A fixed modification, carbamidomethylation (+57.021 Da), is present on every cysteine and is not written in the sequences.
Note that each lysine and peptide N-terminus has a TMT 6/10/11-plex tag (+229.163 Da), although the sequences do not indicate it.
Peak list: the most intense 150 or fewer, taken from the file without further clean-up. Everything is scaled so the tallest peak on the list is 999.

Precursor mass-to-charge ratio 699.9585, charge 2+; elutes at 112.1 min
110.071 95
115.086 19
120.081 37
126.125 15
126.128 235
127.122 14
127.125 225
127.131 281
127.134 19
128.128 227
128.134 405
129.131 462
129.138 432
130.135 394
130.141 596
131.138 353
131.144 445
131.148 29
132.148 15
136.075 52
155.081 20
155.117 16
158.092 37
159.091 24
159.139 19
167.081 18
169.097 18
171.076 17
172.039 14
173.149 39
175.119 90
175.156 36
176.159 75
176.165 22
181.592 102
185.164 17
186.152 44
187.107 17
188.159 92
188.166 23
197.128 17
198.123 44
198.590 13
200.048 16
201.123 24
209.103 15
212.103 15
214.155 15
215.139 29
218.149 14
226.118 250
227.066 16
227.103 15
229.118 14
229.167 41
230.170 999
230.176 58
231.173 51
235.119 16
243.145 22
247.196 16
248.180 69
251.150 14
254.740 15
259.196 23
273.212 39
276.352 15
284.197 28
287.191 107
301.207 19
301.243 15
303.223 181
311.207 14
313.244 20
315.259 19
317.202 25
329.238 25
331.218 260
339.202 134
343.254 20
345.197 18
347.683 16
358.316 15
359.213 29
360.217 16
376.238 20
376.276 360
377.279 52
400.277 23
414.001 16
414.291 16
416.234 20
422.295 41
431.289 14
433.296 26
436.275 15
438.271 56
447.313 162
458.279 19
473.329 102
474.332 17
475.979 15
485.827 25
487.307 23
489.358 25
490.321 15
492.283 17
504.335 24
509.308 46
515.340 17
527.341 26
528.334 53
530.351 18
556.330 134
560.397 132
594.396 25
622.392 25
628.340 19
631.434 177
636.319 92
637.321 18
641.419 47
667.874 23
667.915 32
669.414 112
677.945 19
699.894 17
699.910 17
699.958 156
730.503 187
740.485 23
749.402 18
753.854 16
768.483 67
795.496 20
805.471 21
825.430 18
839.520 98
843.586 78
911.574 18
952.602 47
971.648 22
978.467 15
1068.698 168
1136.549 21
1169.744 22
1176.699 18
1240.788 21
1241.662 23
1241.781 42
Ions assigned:
376.276,y1
447.313,y2
560.397,y3
631.434,y4
730.503,y5
843.586,y6
422.295,y6(2+)
971.648,y7
1068.698,y8
331.218,b1
556.330,b3
669.414,b4
768.483,b5
839.520,b6
952.602,b7
303.223,a1
400.277,a2
528.334,a3
641.419,a4
740.485,a5
699.958,parent(2+)
284.197,internal IVA
339.202,internal PQI
438.271,internal PQIV
509.308,internal PQIVA
622.392,internal PQIVAL
230.170,tag ion
126.125,tag reporter
126.128,tag reporter
127.122,tag reporter
127.125,tag reporter
127.131,tag reporter
127.134,tag reporter
128.128,tag reporter
128.134,tag reporter
129.131,tag reporter
129.138,tag reporter
130.135,tag reporter
130.141,tag reporter
131.138,tag reporter
131.144,tag reporter
131.148,tag reporter
132.148,tag reporter iso1
231.173,tag ion iso1
377.279,y1 iso1
Ranking:
* TPQIVALAK: 99%
Formula: C59[13C]8H117N13[15N]2O16; Mass error: +0.9 ppm; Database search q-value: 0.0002; Order not fixed by the main ion series: none

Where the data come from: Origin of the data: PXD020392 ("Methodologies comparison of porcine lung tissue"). The origin of the sample is Sus scrofa domesticus. Sample conditions: material: lung tissue; tmt mix: control and hydrogen sulfide inhalation lung samples; fraction: fraction 4. Protease used: trypsin. The spectra come from Orbitrap Fusion Lumos, and fragmentation was by HCD.